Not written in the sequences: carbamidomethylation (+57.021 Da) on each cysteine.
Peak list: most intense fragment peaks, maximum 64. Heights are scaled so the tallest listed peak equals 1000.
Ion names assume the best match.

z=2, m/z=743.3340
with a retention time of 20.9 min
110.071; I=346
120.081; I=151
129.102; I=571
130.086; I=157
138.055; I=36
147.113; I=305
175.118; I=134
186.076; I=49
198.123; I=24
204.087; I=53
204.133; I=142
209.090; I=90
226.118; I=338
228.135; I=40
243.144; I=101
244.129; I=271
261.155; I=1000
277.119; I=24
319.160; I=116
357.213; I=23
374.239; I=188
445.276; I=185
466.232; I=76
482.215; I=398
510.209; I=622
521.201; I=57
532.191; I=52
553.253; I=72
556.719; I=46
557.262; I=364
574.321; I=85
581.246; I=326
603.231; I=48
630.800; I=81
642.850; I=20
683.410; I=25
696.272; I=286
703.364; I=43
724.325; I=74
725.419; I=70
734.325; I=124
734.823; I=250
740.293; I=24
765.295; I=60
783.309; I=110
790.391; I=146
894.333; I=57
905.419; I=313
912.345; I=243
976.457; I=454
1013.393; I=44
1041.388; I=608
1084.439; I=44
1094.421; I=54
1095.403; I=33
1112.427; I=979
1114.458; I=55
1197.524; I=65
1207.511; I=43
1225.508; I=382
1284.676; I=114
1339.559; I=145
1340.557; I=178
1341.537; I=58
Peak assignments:
110.071  imm H
120.081  imm F
129.102  y1-H2O
130.086  y1-NH3
147.113  y1
228.135  int. IN
243.144  y2-H2O
244.129  y2-NH3
261.155  y2
357.213  y3-NH3
374.239  y3
445.276  y4
482.215  a4
510.209  b4
521.201  b9 2+
553.253  a5
556.719  b10 2+
557.262  y10 2+
574.321  y5
581.246  b5
630.800  y11 2+
696.272  b6
703.364  y6
734.325  precursor-H2O 2+
734.823  precursor-NH3 2+
765.295  b7-H2O
783.309  b7
790.391  y7
894.333  b8-H2O
905.419  y8
912.345  b8
976.457  y9
1013.393  a9
1041.388  b9
1084.439  a10
1094.421  b10-H2O
1095.403  b10-NH3
1112.427  b10
1197.524  a11
1207.511  b11-H2O
1225.508  b11
1339.559  b12
1340.557  b12 isotope
Match: (-17.03)-QNFHADSEEAINK [secure, 99%]
PTMs: cyclisation to pyroglutamate on the N-terminus; Molecular formula: C63H92N18O24; Precursor mass error: +0.2 ppm; Share of listed intensity explained: 86%; Cleavages seen: 11 of 12; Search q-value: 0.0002; Neutral mass: 1484.653 Da

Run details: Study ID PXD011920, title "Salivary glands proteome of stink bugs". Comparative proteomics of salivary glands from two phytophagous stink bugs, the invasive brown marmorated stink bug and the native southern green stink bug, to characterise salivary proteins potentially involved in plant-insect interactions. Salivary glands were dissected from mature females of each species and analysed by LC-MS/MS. Sample conditions: material: salivary glands (mature females); extract: soluble protein, trypsin digest. Digested with trypsin. The instrument in this experiment was Q Exactive Plus.